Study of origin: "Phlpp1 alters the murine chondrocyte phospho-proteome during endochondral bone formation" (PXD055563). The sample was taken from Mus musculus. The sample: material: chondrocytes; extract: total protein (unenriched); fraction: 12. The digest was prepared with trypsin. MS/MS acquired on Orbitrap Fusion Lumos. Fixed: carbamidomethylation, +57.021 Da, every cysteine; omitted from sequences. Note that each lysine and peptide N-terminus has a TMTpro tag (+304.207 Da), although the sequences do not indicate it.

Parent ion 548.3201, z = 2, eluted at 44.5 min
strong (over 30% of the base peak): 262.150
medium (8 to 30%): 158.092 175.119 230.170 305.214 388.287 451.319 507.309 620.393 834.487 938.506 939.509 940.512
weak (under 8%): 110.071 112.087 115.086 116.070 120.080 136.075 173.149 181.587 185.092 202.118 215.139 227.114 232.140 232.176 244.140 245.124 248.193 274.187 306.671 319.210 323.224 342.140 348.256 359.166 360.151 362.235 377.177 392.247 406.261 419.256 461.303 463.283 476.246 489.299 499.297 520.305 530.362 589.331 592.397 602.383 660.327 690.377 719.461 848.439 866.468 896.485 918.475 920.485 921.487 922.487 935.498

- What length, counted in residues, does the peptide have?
  Its length is 7 residues.

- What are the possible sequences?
  TTLVDSR
Chance of being right: 0.99

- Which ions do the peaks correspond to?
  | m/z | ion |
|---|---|
| 112.087 | R-NH3 immonium |
| 158.092 | y1-NH3 |
| 175.119 | y1 |
| 215.139 | int(TL) |
| 244.140 | y2-H2O |
| 245.124 | y2-NH3 |
| 262.150 | y2 |
| 305.214 | cleaved tag |
| 359.166 | y3-H2O |
| 360.151 | y3-NH3 |
| 377.177 | y3 |
| 406.261 | b1 |
| 476.246 | y4 |
| 489.299 | b2-H2O |
| 507.309 | b2 |
| 589.331 | y5 |
| 592.397 | a3 |
| 602.383 | b3-H2O |
| 620.393 | b3 |
| 690.377 | y6 |
| 719.461 | b4 |
| 834.487 | b5 |

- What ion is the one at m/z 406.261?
  m/z 406.261 corresponds to b1, i.e. the first residue (T), charge 1+.

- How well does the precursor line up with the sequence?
  Error in ppm: 0.0 (calculated m/z 548.3201).